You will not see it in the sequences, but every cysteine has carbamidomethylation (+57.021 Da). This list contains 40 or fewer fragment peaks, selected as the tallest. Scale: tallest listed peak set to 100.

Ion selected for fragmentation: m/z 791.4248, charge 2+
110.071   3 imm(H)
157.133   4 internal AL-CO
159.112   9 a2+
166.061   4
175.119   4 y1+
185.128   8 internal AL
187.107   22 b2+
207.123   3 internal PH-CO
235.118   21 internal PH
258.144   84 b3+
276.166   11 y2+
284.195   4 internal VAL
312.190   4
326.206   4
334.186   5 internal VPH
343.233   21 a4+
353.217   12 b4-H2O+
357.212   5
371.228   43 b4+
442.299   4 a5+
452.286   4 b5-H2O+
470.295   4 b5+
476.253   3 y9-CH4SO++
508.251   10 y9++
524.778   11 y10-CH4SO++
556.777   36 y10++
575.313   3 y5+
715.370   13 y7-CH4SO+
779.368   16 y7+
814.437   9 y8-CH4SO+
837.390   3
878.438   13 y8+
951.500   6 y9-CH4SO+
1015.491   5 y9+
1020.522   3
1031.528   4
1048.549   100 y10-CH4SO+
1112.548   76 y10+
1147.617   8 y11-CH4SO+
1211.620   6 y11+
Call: SVALVPHVGM(+15.99)GLETR
Confidence: 99%
Lower-ranked matches: n/a
PTMs: oxidation on M10
Molecular formula: C68H116N20O21S
Share of listed intensity explained: 96%
Backbone bonds with an ion: 10 of 14
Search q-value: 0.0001
Observed mass: 1580.835 Da

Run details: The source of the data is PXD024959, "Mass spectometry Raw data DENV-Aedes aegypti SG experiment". Organisms in this study: Aedes aegypti and Dengue virus. The protein sample was treated with trypsin for digestion.